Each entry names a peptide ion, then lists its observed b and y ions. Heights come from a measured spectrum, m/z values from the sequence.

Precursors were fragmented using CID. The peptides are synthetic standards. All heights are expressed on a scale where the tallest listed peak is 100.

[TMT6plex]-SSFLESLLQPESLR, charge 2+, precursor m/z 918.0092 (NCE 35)
(317.202, 8.0) b(1)
(375.235, 22.0) y(3)
(404.234, 16.0) b(2)
(504.278, 2.0) y(4)
(551.303, 37.0) b(3)
(601.330, 80.0) y(5)
(664.387, 37.0) b(4)
(729.389, 30.0) y(6)
(793.429, 71.0) b(5)
(842.473, 41.0) y(7)
(880.461, 44.0) b(6)
(955.557, 23.0) y(8)
(993.545, 45.0) b(7)
(1042.589, 89.0) y(9)
(1106.630, 69.0) b(8)
(1171.632, 53.0) y(10)
(1234.688, 100.0) b(9)
(1284.716, 36.0) y(11)
(1431.784, 19.0) y(12)
(1460.783, 11.0) b(11)
(1518.816, 27.0) y(13)
(1547.815, 2.0) b(12)
(1660.900, 6.0) b(13)

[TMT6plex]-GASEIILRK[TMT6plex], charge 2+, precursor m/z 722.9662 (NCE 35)
(287.192, 7.0) b(1)
(358.229, 13.0) b(2)
(376.276, 68.0) y(1)
(379.776, 2.0) y(4)^2+
(436.318, 18.0) y(5)^2+
(445.261, 9.0) b(3)
(500.839, 3.0) y(6)^2+
(532.377, 7.0) y(2)
(535.332, 19.0) b(8)^2+
(544.355, 100.0) y(7)^2+
(574.303, 38.0) b(4)
(579.874, 3.0) y(8)^2+
(645.461, 43.0) y(3)
(687.387, 37.0) b(5)
(758.545, 14.0) y(4)
(800.472, 28.0) b(6)
(871.629, 38.0) y(5)
(913.556, 22.0) b(7)
(1000.672, 4.0) y(6)
(1069.657, 43.0) b(8)
(1087.704, 38.0) y(7)
(1158.741, 8.0) y(8)

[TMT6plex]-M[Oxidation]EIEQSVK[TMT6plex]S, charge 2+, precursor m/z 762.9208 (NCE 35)
(325.208, 1.4) y(4)^2+
(377.206, 11.3) b(1)
(463.308, 39.4) y(2)
(506.248, 22.5) b(2)
(510.300, 12.7) y(7)^2+
(562.376, 25.3) y(3)
(574.822, 2.8) y(8)^2+
(619.332, 19.7) b(3)
(649.408, 35.2) y(4)
(710.400, 100.0) b(8)^2+
(748.375, 38.0) b(4)
(777.467, 33.8) y(5)
(876.433, 14.1) b(5)
(906.509, 47.9) y(6)
(963.465, 9.9) b(6)
(1019.593, 40.8) y(7)
(1062.534, 12.7) b(7)
(1148.636, 25.3) y(8)

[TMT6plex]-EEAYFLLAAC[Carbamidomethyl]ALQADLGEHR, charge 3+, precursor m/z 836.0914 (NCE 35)
(312.178, 17.8) y(2)
(359.213, 1.4) b(1)
(441.220, 5.5) y(3)
(463.228, 2.7) y(8)^2+
(488.255, 2.7) b(2)
(498.242, 27.4) y(4)
(519.770, 6.8) y(9)^2+
(555.289, 5.5) y(10)^2+
(559.292, 5.5) b(3)
(611.326, 64.4) y(5)
(635.304, 9.6) y(11)^2+
(670.822, 12.3) y(12)^2+
(706.341, 11.0) y(13)^2+
(722.356, 31.5) b(4)
(726.353, 49.3) y(6)
(762.883, 6.8) y(14)^2+
(797.390, 72.6) y(7)
(819.425, 2.7) y(15)^2+
(869.424, 79.5) b(5)
(892.959, 1.4) y(16)^2+
(925.449, 67.1) y(8)
(982.508, 100.0) b(6)
(1010.009, 2.7) y(18)^2+
(1038.533, 50.7) y(9)
(1074.531, 2.7) y(19)^2+
(1095.592, 46.6) b(7)
(1109.570, 30.1) y(10)
(1166.630, 52.0) b(8)
(1237.667, 28.8) b(9)
(1269.600, 27.4) y(11)
(1340.638, 16.4) y(12)
(1397.697, 5.5) b(10)
(1411.675, 9.6) y(13)
(1468.734, 5.5) b(11)
(1524.759, 1.4) y(14)
(1581.818, 5.5) b(12)

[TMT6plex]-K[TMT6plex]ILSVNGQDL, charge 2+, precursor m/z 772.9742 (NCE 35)
(500.352, 6.0) b(5)^2+
(546.252, 1.0) y(5)
(557.373, 11.0) b(6)^2+
(585.884, 5.0) b(7)^2+
(587.428, 5.0) b(1)
(649.913, 20.0) b(8)^2+
(700.512, 4.0) b(2)
(707.427, 100.0) b(9)^2+
(732.352, 1.0) y(7)
(813.596, 7.0) b(3)
(900.628, 4.0) b(4)
(999.697, 5.0) b(5)
(1113.740, 3.0) b(6)
(1170.761, 2.0) b(7)

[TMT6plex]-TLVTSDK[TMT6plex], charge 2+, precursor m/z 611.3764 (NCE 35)
(331.218, 24.0) b(1)
(376.276, 100.0) y(1)
(444.302, 39.0) b(2)
(491.303, 10.0) y(2)
(543.370, 42.0) b(3)
(578.335, 39.0) y(3)
(644.418, 14.0) b(4)
(679.382, 57.0) y(4)
(731.450, 7.0) b(5)
(778.451, 36.0) y(5)
(846.477, 80.0) b(6)
(891.535, 30.0) y(6)

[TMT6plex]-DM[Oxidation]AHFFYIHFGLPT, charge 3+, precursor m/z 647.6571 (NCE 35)
(217.118, 13.0) y(2)
(345.197, 2.0) b(1)
(350.668, 6.0) b(4)^2+
(424.202, 6.0) b(5)^2+
(497.736, 4.0) b(6)^2+
(534.292, 2.0) y(5)
(547.787, 1.0) y(9)^2+
(563.270, 3.0) b(3)
(579.268, 5.0) b(7)^2+
(621.321, 2.0) y(10)^2+
(635.810, 5.0) b(8)^2+
(671.351, 1.0) y(6)
(689.851, 3.0) y(11)^2+
(700.329, 3.0) b(4)
(704.339, 9.0) b(9)^2+
(777.874, 11.0) b(10)^2+
(784.435, 1.0) y(7)
(798.887, 1.0) y(13)^2+
(806.384, 34.0) b(11)^2+
(862.926, 100.0) b(12)^2+
(947.499, 2.0) y(8)
(1094.567, 4.0) y(9)
(1241.635, 2.0) y(10)
(1270.613, 3.0) b(8)

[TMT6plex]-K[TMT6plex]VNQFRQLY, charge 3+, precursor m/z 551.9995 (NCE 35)
(182.081, 20.0) y(1)
(294.218, 35.0) b(1)^2+
(295.165, 15.0) y(2)
(343.752, 25.0) b(2)^2+
(400.773, 50.0) b(3)^2+
(464.803, 100.0) b(4)^2+
(538.337, 60.0) b(5)^2+
(579.325, 10.0) y(4)
(587.428, 10.0) b(1)
(616.387, 95.0) b(6)^2+
(680.417, 35.0) b(7)^2+
(686.497, 5.0) b(2)
(726.393, 30.0) y(5)
(736.959, 40.0) b(8)^2+
(854.452, 15.0) y(6)
(968.495, 25.0) y(7)
(1067.563, 20.0) y(8)

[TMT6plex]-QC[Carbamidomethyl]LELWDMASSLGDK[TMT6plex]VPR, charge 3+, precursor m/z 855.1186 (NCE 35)
(272.172, 6.8) y(2)
(358.229, 6.8) b(1)
(364.753, 64.8) y(4)^2+
(371.240, 3.4) y(3)
(422.266, 2.3) y(5)^2+
(450.777, 4.5) y(6)^2+
(507.319, 2.3) y(7)^2+
(518.259, 10.2) b(2)
(550.835, 6.8) y(8)^2+
(594.351, 13.6) y(9)^2+
(629.869, 12.5) y(10)^2+
(631.344, 11.4) b(3)
(695.390, 100.0) y(11)^2+
(728.498, 22.7) y(4)
(752.903, 10.2) y(12)^2+
(760.386, 54.5) b(4)
(843.525, 21.6) y(5)
(873.470, 40.9) b(5)
(900.546, 26.1) y(6)
(902.485, 29.5) y(14)^2+
(967.006, 8.0) y(15)^2+
(1013.630, 13.6) y(7)
(1023.548, 15.9) y(16)^2+
(1059.549, 12.5) b(6)
(1097.058, 20.5) b(15)^2+
(1100.662, 11.4) y(8)
(1103.563, 29.5) y(17)^2+
(1146.592, 23.9) b(16)^2+
(1174.576, 62.5) b(7)
(1187.695, 19.3) y(9)
(1195.118, 23.9) b(17)^2+
(1258.732, 5.7) y(10)
(1305.617, 8.0) b(8)
(1376.654, 5.7) b(9)
(1389.772, 5.7) y(11)
(1463.686, 2.3) b(10)
(1504.799, 3.4) y(12)
(1550.718, 5.7) b(11)
(1835.851, 12.5) b(14)

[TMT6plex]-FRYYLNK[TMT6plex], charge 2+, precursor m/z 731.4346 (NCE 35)
(376.276, 100.0) y(1)
(377.239, 14.3) b(1)
(383.737, 2.0) y(4)^2+
(430.237, 3.1) b(4)^2+
(486.779, 3.1) b(5)^2+
(490.319, 23.5) y(2)
(533.340, 37.7) b(2)
(543.319, 24.5) y(6)^2+
(603.403, 33.7) y(3)
(696.403, 20.4) b(3)
(766.466, 28.6) y(4)
(859.466, 10.2) b(4)
(929.529, 71.4) y(5)
(972.550, 19.4) b(5)
(1085.630, 12.2) y(6)
(1086.593, 39.8) b(6)

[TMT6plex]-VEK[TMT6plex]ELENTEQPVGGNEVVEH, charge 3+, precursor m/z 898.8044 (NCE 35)
(285.119, 4.7) y(2)
(329.239, 1.6) b(1)
(384.188, 7.8) y(3)
(408.273, 3.1) b(3)^2+
(458.281, 4.7) b(2)
(472.794, 9.4) b(4)^2+
(483.256, 4.7) y(4)
(518.757, 4.7) y(10)^2+
(529.337, 7.8) b(5)^2+
(593.858, 25.0) b(6)^2+
(612.299, 3.1) y(5)
(650.879, 15.6) b(7)^2+
(701.403, 21.9) b(8)^2+
(726.342, 3.1) y(6)
(754.852, 1.6) y(14)^2+
(765.924, 45.3) b(9)^2+
(783.363, 10.9) y(7)
(815.539, 14.1) b(3)
(819.374, 1.6) y(15)^2+
(829.954, 93.8) b(10)^2+
(840.385, 21.9) y(8)
(878.480, 20.3) b(11)^2+
(928.014, 54.7) b(12)^2+
(939.453, 3.1) y(9)
(940.437, 3.1) y(17)^2+
(944.582, 3.1) b(4)
(956.525, 15.6) b(13)^2+
(985.036, 9.4) b(14)^2+
(1036.506, 51.6) y(10)
(1042.057, 12.5) b(15)^2+
(1057.666, 3.1) b(5)
(1106.578, 51.6) b(16)^2+
(1119.066, 1.6) y(18)^2+
(1156.113, 57.8) b(17)^2+
(1164.564, 3.1) y(11)
(1183.587, 4.7) y(19)^2+
(1186.708, 7.8) b(6)
(1205.647, 56.2) b(18)^2+
(1270.168, 100.0) b(19)^2+
(1293.607, 3.1) y(12)
(1300.751, 4.7) b(7)
(1401.799, 3.1) b(8)
(1508.698, 3.1) y(14)
(1530.842, 9.4) b(9)
(1658.900, 18.8) b(10)
(1855.021, 1.6) b(12)

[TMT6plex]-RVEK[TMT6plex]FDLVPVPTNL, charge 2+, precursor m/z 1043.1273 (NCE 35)
(386.271, 2.0) b(1)
(444.245, 48.0) y(4)
(485.340, 2.0) b(2)
(543.314, 4.0) y(5)
(614.382, 9.0) b(3)
(640.366, 31.0) y(6)
(673.913, 29.0) b(7)^2+
(723.448, 64.0) b(8)^2+
(739.435, 6.0) y(7)
(771.974, 30.0) b(9)^2+
(800.961, 1.0) y(12)^2+
(821.508, 99.0) b(10)^2+
(852.519, 6.0) y(8)
(870.035, 5.0) b(11)^2+
(920.558, 8.0) b(12)^2+
(971.640, 3.0) b(4)
(977.580, 54.0) b(13)^2+
(1118.709, 6.0) b(5)
(1233.736, 69.0) b(6)
(1346.820, 17.0) b(7)
(1445.888, 100.0) b(8)
(1471.872, 4.0) y(11)
(1642.009, 50.0) b(10)

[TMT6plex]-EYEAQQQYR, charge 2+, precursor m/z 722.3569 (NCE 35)
(338.182, 6.0) y(2)
(359.213, 42.0) b(1)
(397.201, 2.0) y(6)^2+
(466.241, 7.0) y(3)
(522.276, 38.0) b(2)
(543.254, 3.0) y(8)^2+
(594.299, 9.0) y(4)
(651.319, 100.0) b(3)
(793.395, 66.0) y(6)
(850.414, 43.0) b(5)
(922.438, 29.0) y(7)
(978.473, 37.0) b(6)
(1085.501, 58.0) y(8)
(1106.532, 33.0) b(7)
(1269.595, 21.0) b(8)